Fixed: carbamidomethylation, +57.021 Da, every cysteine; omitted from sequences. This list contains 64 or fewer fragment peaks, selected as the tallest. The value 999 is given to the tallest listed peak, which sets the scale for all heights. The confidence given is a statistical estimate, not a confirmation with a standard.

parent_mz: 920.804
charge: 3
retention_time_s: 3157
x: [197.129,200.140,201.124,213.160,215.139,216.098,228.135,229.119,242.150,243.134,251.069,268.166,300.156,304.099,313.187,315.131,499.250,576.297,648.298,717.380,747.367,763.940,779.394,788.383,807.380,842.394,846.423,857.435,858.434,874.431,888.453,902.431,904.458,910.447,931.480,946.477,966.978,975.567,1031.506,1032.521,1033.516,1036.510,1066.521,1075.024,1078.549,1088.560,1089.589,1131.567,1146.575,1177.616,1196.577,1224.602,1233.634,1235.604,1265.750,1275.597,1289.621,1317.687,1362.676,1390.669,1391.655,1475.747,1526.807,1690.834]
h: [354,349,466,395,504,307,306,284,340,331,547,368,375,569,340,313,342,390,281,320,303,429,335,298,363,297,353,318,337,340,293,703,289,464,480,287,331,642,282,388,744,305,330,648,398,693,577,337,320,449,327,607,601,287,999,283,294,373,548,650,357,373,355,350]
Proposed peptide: AIQGEISELESQLESLSEQLKDEGK (90%)
PTMs: none; Chemical formula: C116H194N30O47; Calculated mass: 2759.3713 Da; Intensity explained: 29%; Bond coverage: 13 of 24; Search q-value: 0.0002; From protein: Dystonin (pdam_00009389, A0A3M6TLA7); Position in protein: 5234-5258; Neutral mass: 2759.390 Da; Stretches of unproven order: A1-Q3, G4-E5, S11-Q12, S15-L16, E18-L20, K21-K25
Peaks accounted for:
576.297: y5
946.477: y8
1033.516: y9
1233.634: y11
1362.676: y12
1475.747: y13
1690.834: y15
910.447: y16^2+
966.978: y17^2+
1031.506: y18^2+
1075.024: y19^2+
1131.567: y20^2+
1224.602: y22^2+
313.187: b3
499.250: b5
1066.521: y19-NH3^2+
300.156: int(GEI)
315.131: int(QGE)

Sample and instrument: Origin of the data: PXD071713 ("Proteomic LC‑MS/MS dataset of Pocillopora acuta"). Organism of origin: Pocillopora acuta. The study asks which coral proteins change at the onset of metamorphosis, from swimming planula to the metamorphosis-committed settler (stage 4). Pools of larvae from distinct brooding Pocillopora acuta parent colonies were sampled at both stages to consider maternal carry-over effects. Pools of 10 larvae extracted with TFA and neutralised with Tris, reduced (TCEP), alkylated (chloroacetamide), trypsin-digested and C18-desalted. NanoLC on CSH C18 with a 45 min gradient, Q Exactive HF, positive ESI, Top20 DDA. Conditions of this sample: material: whole larvae (pool of 10); time: planula larva. Protein digestion was performed with trypsin. Fragmentation was carried out by HCD, with Q Exactive HF as the instrument.